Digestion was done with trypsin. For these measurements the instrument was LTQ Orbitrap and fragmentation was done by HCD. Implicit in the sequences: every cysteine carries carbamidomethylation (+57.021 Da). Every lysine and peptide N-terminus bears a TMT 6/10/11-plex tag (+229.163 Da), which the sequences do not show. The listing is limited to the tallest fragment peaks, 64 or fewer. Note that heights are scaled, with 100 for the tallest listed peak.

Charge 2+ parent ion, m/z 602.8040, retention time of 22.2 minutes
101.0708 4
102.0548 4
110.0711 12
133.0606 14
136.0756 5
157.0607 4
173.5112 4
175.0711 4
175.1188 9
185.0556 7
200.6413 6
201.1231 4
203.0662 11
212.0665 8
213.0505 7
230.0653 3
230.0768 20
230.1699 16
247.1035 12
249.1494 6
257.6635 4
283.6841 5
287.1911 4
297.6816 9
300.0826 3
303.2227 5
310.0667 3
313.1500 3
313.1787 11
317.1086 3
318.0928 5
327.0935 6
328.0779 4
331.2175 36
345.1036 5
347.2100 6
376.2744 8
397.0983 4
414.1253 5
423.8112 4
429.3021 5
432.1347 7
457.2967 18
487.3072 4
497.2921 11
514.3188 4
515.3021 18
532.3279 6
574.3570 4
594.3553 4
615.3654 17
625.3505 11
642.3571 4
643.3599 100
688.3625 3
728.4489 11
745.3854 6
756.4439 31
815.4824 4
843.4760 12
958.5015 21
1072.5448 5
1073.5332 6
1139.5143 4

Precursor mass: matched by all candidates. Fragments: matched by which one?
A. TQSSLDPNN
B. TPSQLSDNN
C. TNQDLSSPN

B fits best. A count of matched b and y ions gives 5 for A, 9 for B and 3 for C.

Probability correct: 99%
Fragment assignments:
- imm. Q, 101.0708
- y1, 133.0606
- int. SD-CO, 175.0711
- int. SD-H2O, 185.0556
- int. LS, 201.1231
- int. SD, 203.0662
- y2-NH3, 230.0768
- tag ion, 230.1699
- y2, 247.1035
- a1, 303.2227
- int. PSQ, 313.1500
- int. SDN, 317.1086
- b1, 331.2175
- y3-NH3, 345.1036
- y4-NH3, 432.1347
- a3, 487.3072
- b3-H2O, 497.2921
- b3, 515.3021
- a4, 615.3654
- b4-H2O, 625.3505
- b4, 643.3599
- a5, 728.4489
- b5, 756.4439
- a6, 815.4824
- b6, 843.4760
- b7, 958.5015
- b8, 1072.5448